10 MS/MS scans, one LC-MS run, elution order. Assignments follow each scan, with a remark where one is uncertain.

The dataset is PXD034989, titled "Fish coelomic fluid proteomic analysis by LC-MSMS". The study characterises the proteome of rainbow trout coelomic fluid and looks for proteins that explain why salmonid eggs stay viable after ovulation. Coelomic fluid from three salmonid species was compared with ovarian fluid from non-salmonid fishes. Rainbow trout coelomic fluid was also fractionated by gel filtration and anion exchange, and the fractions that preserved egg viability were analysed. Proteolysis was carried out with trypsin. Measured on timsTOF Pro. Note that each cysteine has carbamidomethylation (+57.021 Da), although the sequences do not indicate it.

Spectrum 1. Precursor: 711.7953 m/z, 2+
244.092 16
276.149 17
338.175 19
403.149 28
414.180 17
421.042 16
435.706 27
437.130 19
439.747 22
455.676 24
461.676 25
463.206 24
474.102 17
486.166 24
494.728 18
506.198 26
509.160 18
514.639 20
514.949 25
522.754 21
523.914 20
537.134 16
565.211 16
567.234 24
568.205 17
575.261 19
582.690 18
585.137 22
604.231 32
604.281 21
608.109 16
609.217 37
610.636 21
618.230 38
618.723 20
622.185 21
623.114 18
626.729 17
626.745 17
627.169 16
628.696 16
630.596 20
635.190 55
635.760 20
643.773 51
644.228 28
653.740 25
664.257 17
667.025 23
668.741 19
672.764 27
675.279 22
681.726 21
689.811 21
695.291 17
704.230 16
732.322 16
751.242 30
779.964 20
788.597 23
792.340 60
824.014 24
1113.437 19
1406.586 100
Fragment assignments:
ion	m/z
y3	463.206
y7	792.340
b4	403.149
Plausible peptides:
1. EDGTLDNGASCQR | 0.90
PTMs: only the fixed ones
Residues whose order the peaks leave open: E1-T4, L5-D6, N7-S10, C11-R13

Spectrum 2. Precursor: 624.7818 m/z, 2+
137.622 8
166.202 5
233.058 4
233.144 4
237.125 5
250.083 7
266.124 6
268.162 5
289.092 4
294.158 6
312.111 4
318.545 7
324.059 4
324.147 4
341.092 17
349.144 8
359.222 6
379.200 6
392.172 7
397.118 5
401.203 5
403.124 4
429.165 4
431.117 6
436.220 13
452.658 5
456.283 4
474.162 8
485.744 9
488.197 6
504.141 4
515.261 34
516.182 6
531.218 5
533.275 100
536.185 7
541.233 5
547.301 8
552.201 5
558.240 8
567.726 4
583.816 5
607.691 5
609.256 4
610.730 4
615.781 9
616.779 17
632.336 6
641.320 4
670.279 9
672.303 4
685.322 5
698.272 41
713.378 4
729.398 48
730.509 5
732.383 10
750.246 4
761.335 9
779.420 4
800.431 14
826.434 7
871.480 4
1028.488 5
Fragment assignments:
ion	m/z
y3	379.200
y4	436.220
y5	533.275
y6	632.336
y7	729.398
y8	800.431
b2	289.092
y5-H2O	515.261
b3-H2O	431.117
b6-H2O	698.272
p-H2O 2+	615.781
Plausible peptides:
1. QCCAPVPGTMK | 0.99
PTMs: only the fixed ones
Residues whose order the peaks leave open: Q1-C2, T9-K11

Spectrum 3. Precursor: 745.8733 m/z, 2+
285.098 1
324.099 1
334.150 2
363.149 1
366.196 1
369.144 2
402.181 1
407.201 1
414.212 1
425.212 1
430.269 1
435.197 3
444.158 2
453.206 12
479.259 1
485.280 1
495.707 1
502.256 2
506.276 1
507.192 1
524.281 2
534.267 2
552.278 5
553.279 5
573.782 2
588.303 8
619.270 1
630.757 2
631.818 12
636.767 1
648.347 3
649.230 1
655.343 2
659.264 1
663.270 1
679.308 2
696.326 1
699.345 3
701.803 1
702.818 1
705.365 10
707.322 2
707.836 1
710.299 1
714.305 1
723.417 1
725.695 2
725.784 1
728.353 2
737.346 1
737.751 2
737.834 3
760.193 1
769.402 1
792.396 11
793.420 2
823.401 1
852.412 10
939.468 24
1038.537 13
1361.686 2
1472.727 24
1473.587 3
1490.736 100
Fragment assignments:
ion	m/z
y5	485.280
y6	648.347
y7	705.365
y8	792.396
y9	939.468
y10	1038.537
y11 2+	588.303
y12 2+	631.818
y13	1361.686
b4	453.206
b5	552.278
b6	699.345
b4-H2O	435.197
b5-H2O	534.267
a4	425.212
a5	524.281
p	1490.736
Plausible peptides:
1. EVSHVFSGYGPGVR | 0.99
PTMs: none
Residues whose order the peaks leave open: G10-R14

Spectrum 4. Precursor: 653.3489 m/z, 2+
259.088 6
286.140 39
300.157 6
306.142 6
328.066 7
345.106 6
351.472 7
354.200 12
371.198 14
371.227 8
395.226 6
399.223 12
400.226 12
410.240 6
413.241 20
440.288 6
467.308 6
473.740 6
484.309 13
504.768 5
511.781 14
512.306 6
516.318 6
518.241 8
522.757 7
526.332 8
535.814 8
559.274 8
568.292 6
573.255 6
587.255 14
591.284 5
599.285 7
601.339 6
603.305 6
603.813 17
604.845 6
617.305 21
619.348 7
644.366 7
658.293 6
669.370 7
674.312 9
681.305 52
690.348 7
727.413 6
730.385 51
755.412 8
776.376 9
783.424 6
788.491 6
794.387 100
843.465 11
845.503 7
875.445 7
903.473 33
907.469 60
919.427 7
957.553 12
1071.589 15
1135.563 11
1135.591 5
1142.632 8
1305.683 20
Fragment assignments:
ion	m/z
y3	371.198
y4	518.241
y5	681.305
y6	794.387
y7	907.469
y9	1135.591
y9 2+	568.292
y10 2+	603.813
b3	286.140
b4	399.223
b5	512.306
y5-CH4SO	617.305
y6-CH4SO	730.385
y6-H2O	776.376
y9-CH4SO	1071.589
a4	371.227
a5	484.309
p	1305.683
ADL internal	300.157
ADLL internal	413.241
Plausible peptides:
1. VADLLLYM[Oxidation]HSK | 0.99
PTMs: oxidation on M8
Residues whose order the peaks leave open: H9-K11

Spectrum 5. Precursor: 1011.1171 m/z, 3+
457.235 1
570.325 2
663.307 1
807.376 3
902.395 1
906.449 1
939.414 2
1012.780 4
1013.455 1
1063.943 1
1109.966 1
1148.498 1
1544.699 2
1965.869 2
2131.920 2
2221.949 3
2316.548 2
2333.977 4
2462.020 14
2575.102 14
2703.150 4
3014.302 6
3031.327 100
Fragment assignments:
ion	m/z
y8	807.376
y9	906.449
y19	2131.920
y20 2+	1109.966
y22	2462.020
y23	2575.102
y24	2703.150
y25 3+	939.414
b5	457.235
b6	570.325
b18	1965.869
b21 2+	1148.498
p	3031.327
Plausible peptides:
1. SGALQIENSEESDQGKYECVAMNSAGTR | 0.90
PTMs: only the fixed ones
Residues whose order the peaks leave open: S1-A3, E7-N8, E10-E18, M22-R28

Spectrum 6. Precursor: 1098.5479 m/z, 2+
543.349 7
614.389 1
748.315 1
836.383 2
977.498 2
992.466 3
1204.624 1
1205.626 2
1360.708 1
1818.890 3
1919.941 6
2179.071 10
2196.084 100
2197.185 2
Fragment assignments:
ion	m/z
y5	543.349
y6	614.389
y9	977.498
y11	1204.624
y13	1360.708
y18	1818.890
y19	1919.941
b8	836.383
b10	992.466
b7-NH3	748.315
p	2196.084
y11 M+1	1205.626
Plausible peptides:
1. YITGSNEAGVNIDM[Oxidation]TAPVTVK | 0.90
PTMs: oxidation on M14
Residues whose order the peaks leave open: Y1-I2, G4-A8, G9-V10, N11-I12, D13-T15, P17-K21

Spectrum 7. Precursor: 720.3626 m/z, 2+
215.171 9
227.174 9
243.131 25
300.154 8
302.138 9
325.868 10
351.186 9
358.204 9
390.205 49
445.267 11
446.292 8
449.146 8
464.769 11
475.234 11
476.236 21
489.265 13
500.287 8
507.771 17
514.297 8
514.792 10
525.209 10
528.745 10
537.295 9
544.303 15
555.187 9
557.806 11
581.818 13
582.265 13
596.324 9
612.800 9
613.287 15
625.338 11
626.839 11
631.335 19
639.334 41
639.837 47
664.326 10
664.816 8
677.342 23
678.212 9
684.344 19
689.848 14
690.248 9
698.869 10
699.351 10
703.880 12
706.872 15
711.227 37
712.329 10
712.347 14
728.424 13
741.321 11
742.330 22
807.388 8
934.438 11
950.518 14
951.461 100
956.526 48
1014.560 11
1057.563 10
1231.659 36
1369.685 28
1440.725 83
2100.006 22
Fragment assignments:
ion	m/z
y6	741.321
y8	951.461
y8 2+	476.236
b2	243.131
b3	390.205
b4	489.265
y8-NH3	934.438
LEG internal	300.154
Plausible peptides:
1. IEFVPLEGYNMK | 0.90
PTMs: none
Residues whose order the peaks leave open: I1-E2, P5-L6, E7-K12

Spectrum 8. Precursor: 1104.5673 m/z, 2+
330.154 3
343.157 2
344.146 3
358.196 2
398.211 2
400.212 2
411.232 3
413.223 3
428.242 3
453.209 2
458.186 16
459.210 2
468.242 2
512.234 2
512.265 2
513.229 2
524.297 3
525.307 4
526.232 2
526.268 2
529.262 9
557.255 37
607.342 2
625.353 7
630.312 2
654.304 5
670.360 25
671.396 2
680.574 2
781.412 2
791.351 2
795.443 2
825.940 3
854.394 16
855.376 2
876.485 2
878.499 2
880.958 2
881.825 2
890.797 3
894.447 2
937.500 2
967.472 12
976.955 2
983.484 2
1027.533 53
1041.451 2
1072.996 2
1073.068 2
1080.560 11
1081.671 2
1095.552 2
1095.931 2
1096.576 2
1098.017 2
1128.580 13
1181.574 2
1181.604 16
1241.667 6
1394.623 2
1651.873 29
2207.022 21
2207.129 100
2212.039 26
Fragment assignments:
ion	m/z
y7	670.360
y10	1027.533
y11	1128.580
y12	1241.667
y16	1651.873
b3	343.157
b4	458.186
b5	557.255
b6	654.304
b8	854.394
b9	967.472
b10	1080.560
b11	1181.604
a5	529.262
p-H2O 2+	1095.552
VED internal	344.146
PM[Oxidation]IPA internal	526.268
PAEIIT internal	625.353
Plausible peptides:
1. NVEDVPAEIITPM[Oxidation]IPAQGAAR | 0.90
PTMs: oxidation on M13
Residues whose order the peaks leave open: N1-E3, A7-E8, P12-I14, P15-R21

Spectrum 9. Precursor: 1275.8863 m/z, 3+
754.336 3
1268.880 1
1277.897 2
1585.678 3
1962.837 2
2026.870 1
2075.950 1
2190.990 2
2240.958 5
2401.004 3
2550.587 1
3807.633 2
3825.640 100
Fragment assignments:
ion	m/z
y6	754.336
y13	1585.678
y16	1962.837
y17	2075.950
y18	2190.990
b17	2026.870
b19	2240.958
b20	2401.004
p	3825.640
Plausible peptides:
1. GDVCKDDFDQDNILDIYDVCPENFAISETDFR | 0.60

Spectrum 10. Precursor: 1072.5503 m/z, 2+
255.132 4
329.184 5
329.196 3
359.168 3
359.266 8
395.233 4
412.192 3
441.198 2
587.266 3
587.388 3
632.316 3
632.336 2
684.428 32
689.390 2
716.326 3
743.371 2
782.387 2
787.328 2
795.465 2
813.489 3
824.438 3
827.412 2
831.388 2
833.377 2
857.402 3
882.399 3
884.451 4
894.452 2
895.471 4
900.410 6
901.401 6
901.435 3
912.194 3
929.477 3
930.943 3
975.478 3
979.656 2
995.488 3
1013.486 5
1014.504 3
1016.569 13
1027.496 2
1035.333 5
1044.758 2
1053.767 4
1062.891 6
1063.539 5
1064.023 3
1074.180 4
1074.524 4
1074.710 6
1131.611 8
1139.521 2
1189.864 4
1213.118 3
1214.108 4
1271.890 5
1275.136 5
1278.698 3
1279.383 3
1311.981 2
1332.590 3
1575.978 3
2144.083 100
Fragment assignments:
ion	m/z
y3	359.266
y5	587.388
y6	684.428
y9	1016.569
y10	1131.611
y15 2+	894.452
b7	787.328
b8	900.410
b9	1013.486
b12	1332.590
y7-NH3	795.465
b8-H2O	882.399
b9-H2O	995.488
p-H2O 2+	1063.539
p-NH3 2+	1064.023
p	2144.083
Plausible peptides:
1. AEGVWDELLDGFQPDIVIK | 0.99
PTMs: none
Residues whose order the peaks leave open: A1-V4, W5-E7, G11-F12, D15-I16, V17-K19